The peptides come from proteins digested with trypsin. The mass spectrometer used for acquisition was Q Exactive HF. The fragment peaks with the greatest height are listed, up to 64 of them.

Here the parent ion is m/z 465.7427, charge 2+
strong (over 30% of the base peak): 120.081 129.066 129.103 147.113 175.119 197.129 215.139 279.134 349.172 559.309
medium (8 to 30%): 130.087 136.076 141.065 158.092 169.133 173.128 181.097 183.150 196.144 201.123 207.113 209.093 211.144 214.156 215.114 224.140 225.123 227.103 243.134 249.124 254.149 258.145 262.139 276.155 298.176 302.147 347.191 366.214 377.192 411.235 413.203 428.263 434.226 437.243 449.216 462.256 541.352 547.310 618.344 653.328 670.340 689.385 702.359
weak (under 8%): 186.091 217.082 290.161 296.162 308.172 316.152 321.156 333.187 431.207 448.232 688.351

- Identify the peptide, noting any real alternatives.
  EIEPLSDK [high, 99%]

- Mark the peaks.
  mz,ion
147.113,y1
262.139,y2
349.172,y3
462.256,y4
559.309,y5
688.351,y6
243.134,b2
129.103,y1-H2O
130.087,y1-NH3
670.340,y6-H2O
225.123,b2-H2O
215.139,a2
298.176,PLS internal
316.152,LSD internal
413.203,PLSD internal
Probably mixed in: QLAALSAEK/2 at m/z 465.77, with y2 276.155, y3 347.191, y4 434.226, y5 547.310, y6 618.344, y7 689.385